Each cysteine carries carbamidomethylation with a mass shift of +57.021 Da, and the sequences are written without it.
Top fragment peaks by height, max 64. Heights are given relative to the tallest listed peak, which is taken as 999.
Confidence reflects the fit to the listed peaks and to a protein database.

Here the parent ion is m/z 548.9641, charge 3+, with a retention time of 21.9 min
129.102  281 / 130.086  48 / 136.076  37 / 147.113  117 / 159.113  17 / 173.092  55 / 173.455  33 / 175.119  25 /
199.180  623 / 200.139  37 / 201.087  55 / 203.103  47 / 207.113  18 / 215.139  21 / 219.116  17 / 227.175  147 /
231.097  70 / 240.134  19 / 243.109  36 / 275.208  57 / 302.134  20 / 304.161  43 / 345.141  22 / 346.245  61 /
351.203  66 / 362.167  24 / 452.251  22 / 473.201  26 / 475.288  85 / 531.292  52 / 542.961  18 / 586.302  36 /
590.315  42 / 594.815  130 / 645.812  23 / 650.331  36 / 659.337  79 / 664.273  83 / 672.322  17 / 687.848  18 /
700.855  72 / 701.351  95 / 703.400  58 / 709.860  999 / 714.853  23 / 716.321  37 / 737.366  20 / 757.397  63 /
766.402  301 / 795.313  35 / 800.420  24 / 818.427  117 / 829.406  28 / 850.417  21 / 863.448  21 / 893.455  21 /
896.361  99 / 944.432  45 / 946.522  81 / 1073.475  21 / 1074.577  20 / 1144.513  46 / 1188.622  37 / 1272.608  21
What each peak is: y12++ (709.860), a2+ (199.180), y13++ (766.402), y1-H2O+ (129.102), b2+ (227.175), y10++ (594.815), y7+ (818.427), y1+ (147.113), y12-NH3++ (701.351), y4+ (475.288), y8+ (946.522), y11++ (659.337), y12-H2O++ (700.855), internal TE (231.097), y13-H2O++ (757.397), y3+ (346.245), y6+ (703.400), y2+ (275.208), y1-NH3+ (130.086), internal TE-CO (203.103), y5+ (590.315), y10+ (1188.622), internal AK (200.139), y10-NH3++ (586.302), b11++ (650.331), internal NQ (243.109), internal TENQ (473.201), y7-H2O+ (800.420), internal TEN (345.141), internal IT (215.139), y9+ (1074.577), prec-H2O+++ (542.961)
Putative peptide: IITENQKDLDEAKK
Certainty: 99%
Mods: none
Molecular formula: C70H121N19O26
Mass error: -1.5 ppm
Cleavages seen: 13 of 13
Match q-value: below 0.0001
Protein match: Gamma-glutamyl phosphate reductase (proA, A0AA86DZK0)
Protein positions: 41-54
Protein's organism: Sulfurospirillum multivorans
Likely also present: AETMNMDER (2+, m/z 548.72): y1+ (175.119), b2+ (201.087), b3+ (302.134), y2+ (304.161), y5+ (664.273), y6+ (795.313), y7+ (896.361)

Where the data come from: Species listed for the study: Sulfurospirillum multivorans and Sulfurospirillum cavolei NBRC 109482. The sample: material: cells; extract: crude extract, short SDS gel cleanup. The digest was prepared with trypsin. Peptides were fragmented with HCD and the spectra were recorded on Orbitrap Fusion.